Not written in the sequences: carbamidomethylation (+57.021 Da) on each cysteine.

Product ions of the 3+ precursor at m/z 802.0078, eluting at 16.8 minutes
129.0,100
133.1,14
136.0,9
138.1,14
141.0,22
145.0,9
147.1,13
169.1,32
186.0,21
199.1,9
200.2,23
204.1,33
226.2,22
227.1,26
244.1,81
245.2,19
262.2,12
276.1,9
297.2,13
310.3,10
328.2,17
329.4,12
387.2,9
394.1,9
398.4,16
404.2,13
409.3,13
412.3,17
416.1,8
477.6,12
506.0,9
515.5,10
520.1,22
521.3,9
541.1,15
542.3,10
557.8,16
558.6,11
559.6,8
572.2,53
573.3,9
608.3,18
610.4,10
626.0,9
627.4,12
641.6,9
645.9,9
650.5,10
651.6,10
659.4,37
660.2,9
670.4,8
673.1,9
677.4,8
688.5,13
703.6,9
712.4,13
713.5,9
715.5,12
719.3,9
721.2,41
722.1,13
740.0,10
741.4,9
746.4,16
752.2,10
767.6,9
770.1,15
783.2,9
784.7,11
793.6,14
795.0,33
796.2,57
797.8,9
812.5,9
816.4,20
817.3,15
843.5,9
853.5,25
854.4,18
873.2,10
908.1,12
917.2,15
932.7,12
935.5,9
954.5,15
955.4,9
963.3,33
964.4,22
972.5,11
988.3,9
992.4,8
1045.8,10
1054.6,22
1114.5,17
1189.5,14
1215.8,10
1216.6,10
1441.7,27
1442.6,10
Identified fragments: y(1) 147.1, y(2) 244.1, y(3) 404.2, y(5) 572.2, y(6) 659.4, y(8) 853.5, y(9) 954.5, y(10) 1114.5, y(10)^2 557.8, y(11)^2 608.3, y(12)^2 673.1, y(13) 1441.7, y(14)^2 795.0, y(16)^2 932.7, y(18)^2 1054.6, b(2) 169.1, b(3) 297.2, b(4) 412.3, b(7) 816.4, b(8) 963.3, b(10) 1189.5, b(11)^2 645.9, y(1)-18 129.0, y(2)-18 226.2, y(3)-17 387.2, y(13)^2 or b(19)^3 721.2, y(5)+i 573.3, y(6)+i 660.2, y(9)+i 955.4, b(8)+i 964.4, y(13)+i 1442.6
Peptide matches:
1) PAKDECDFPETCTGHSPACPK | 99%
Elemental formula: C99H150N28O36S3 | Theoretical neutral mass: 2402.9930 Da | Precursor mass error: +3.6 ppm | Matched intensity: 46% | Backbone bonds with an ion: 16 of 20 | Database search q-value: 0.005 | Measured neutral mass: 2403.002 Da | Order taken from the database: P1-A2, C6-D7, G14-H15, P17-A18

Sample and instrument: The sample derives from Sus scrofa domesticus. Sample conditions: strain: Yorkshire; material: seminal plasma extracellular vesicles; extract: ultracentrifugation-isolated vesicles, urea lysis, FASP trypsin digest. Enzymatic digestion was performed using trypsin. The peptide ions were fragmented by HCD; the mass spectrometer was Orbitrap Fusion. Fragment masses are of low resolution, good to about 0.5 m/z.